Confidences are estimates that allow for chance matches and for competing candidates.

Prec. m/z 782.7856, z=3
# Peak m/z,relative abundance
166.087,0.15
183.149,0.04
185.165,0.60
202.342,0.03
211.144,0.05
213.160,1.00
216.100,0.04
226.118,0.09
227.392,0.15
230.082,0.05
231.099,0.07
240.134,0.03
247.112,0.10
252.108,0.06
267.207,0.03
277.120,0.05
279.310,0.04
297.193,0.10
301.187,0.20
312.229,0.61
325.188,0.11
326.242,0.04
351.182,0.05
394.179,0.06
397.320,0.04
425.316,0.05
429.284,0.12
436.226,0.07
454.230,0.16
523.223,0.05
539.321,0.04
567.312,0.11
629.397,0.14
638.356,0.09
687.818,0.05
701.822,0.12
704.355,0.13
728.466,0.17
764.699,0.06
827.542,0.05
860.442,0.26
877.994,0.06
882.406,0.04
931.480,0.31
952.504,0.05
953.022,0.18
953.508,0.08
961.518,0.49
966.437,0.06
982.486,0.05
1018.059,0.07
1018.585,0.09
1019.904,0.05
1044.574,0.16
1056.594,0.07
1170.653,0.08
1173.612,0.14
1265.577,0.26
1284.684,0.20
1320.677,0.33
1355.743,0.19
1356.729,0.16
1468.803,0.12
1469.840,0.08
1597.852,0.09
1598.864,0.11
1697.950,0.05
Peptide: VIVLPAGVELANNDNVVTVKGPK, probability 0.99
Modifications: none; Formula: C105H180N28O32; Theoretical neutral mass: 2345.3318 Da; Precursor error: +1.3 ppm; Share of listed intensity explained: 58%; Backbone bonds with an ion: 14 of 22; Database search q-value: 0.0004; Source protein: Large ribosomal subunit protein uL6 (rplF, Q04MM1); Residues the ladder does not order: V1-I2, P5-V8, D14-N15, T18-V19, G21-K23
Annotated peaks:
ion	m/z
b2	213.16
b3	312.23
a2	185.17
y19++	961.52
y12	1284.68
y3	301.19
y13	1355.74
y19-NH3++	953.02
y7	728.47
internal-PAGVE	454.23
y6	629.40
y14	1468.80
y4	429.28
internal-PAGVEL	567.31
internal-PAGV	325.19
y15 isotope	1598.86
internal-PAG	226.12
y15	1597.85
y11	1170.65
y20++	1018.06
y10	1056.59
y19-H2O++	952.50
internal-LP	211.14
b4	425.32
y8	827.54
internal-IVL	326.24
a4	397.32
internal-LP-CO	183.15

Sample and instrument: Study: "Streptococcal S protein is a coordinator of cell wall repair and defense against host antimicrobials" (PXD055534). Sample from Streptococcus pneumoniae D39. Sample conditions: strain: D39; material: cell lysate; medium: C+Y medium; time: exponential phase (OD600 0.2); extract: GFP-Trap pull-down. Cleavage enzyme: trypsin. MS used: Orbitrap Exploris 480.